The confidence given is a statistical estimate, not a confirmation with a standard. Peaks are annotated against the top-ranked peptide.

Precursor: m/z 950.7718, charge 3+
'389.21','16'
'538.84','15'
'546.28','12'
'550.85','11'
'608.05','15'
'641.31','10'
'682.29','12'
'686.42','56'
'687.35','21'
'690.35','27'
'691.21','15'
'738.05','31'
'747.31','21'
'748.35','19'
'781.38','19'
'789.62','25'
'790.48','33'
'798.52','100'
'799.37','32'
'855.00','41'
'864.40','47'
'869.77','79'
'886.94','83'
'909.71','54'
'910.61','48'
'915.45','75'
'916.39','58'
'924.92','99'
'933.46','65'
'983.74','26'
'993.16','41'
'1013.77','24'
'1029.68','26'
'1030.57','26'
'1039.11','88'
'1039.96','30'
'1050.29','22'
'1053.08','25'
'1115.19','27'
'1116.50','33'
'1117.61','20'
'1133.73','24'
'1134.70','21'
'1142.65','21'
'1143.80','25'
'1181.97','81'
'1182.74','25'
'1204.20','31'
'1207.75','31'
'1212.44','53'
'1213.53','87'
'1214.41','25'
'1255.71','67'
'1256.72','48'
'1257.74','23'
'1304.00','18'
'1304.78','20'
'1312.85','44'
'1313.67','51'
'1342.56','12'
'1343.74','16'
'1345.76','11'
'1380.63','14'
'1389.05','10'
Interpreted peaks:
ion	m/z
y13(2+)	690.35
y15(2+)	798.52
y16(2+)	855.00
y18(2+)	993.16
y22(2+)	1207.75
y24(2+)	1312.85
b10	1142.65
b11	1255.71
b12	1342.56
b21-18(2+)	1143.80
b25-18(2+)	1343.74
b11 13C	1256.72
Possible identities:
* ILPLSNEVFEISENNSDSNSNNN(+0.98)GNK - doubtful, 25%
* ILPLSNEVFEISENN(+0.98)SDSNSNNNGNK - doubtful, 15%
* ILPLSNEVFEISENNSDSNSN(+0.98)NNGNK - doubtful, 15%
* ILPLSNEVFEISENNSDSN(+0.98)SNNNGNK - doubtful, 15%
* something else - doubtful, 30%
Too few site-determining ions to place the modification firmly.
Observed mass: 2849.294 Da

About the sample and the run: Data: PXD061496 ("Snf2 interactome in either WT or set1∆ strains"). The sample originates from Saccharomyces cerevisiae. Experimental condition: material: Snf2-GFP affinity purification; extract: GFP nanobody pull-down, in-gel trypsin digest. Protease: trypsin. Acquisition instrument: Orbitrap Fusion. Low-resolution MS/MS; allow 0.5 m/z on fragment masses.